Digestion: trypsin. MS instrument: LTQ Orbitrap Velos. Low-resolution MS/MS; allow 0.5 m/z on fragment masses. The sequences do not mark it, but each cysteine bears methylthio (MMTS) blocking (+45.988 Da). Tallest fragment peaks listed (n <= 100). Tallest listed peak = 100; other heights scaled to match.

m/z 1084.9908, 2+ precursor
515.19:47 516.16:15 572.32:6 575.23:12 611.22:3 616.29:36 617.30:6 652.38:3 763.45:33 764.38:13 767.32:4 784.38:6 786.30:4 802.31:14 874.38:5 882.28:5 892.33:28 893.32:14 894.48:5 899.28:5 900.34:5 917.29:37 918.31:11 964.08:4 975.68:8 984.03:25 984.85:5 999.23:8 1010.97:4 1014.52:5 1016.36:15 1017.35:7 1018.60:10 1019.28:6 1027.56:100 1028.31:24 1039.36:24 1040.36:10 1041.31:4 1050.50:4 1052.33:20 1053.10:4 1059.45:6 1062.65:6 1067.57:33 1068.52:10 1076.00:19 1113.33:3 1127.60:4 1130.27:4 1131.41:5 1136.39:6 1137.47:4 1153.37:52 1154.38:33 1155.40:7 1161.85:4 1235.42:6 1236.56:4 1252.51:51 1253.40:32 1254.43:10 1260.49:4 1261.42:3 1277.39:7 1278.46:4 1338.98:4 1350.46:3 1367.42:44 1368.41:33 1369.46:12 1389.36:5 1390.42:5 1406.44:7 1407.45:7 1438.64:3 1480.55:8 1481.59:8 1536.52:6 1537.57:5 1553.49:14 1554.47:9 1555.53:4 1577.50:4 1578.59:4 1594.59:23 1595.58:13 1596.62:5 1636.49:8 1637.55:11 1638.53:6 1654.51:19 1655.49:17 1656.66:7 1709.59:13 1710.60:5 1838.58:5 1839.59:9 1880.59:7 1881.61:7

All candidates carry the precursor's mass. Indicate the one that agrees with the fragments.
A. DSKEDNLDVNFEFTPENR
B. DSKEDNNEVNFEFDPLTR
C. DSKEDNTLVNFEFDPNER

A, that is, DSKEDNLDVNFEFTPENR. The counts of b and y ions that match are 24 for A, 9 for B and 10 for C.

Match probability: 0.99
Peak annotations:
  515.19 y4
  516.16 y4 13C
  575.23 b5
  616.29 y5
  617.30 y5 13C
  763.45 y6
  764.38 y6 13C
  784.38 b7-H2O
  802.31 b7
  874.38 y7-H2O
  892.33 y7
  893.32 y7 13C
  899.28 b8-H2O
  900.34 b8-NH3
  917.29 b8
  918.31 b8 13C
  984.03 y16++
  999.23 b9-NH3
  1016.36 b9
  1017.35 b9 13C
  1018.60 y17-H2O++
  1027.56 y17++
  1039.36 y8
  1040.36 y8 13C
  1076.00 precursor-H2O++
  1113.33 b10-NH3
  1130.27 b10
  1136.39 y9-NH3
  1137.47 y9-NH3 13C
  1153.37 y9
  1154.38 y9 13C
  1235.42 y10-NH3
  1236.56 y10-NH3 13C
  1252.51 y10
  1253.40 y10 13C
  1260.49 b11-NH3
  1261.42 b11-NH3 13C
  1277.39 b11
  1278.46 b11 13C
  1350.46 y11-NH3
  1367.42 y11
  1368.41 y11 13C
  1389.36 b12-NH3
  1390.42 b12-NH3 13C
  1406.44 b12
  1407.45 b12 13C
  1480.55 y12
  1481.59 y12 13C
  1536.52 b13-NH3
  1537.57 b13-NH3 13C
  1553.49 b13
  1554.47 b13 13C
  1594.59 y13
  1595.58 y13 13C
  1636.49 b14-H2O
  1637.55 b14-NH3
  1638.53 b14-NH3 13C
  1654.51 b14
  1655.49 b14 13C
  1709.59 y14
  1710.60 y14 13C
  1880.59 b16
  1881.61 b16 13C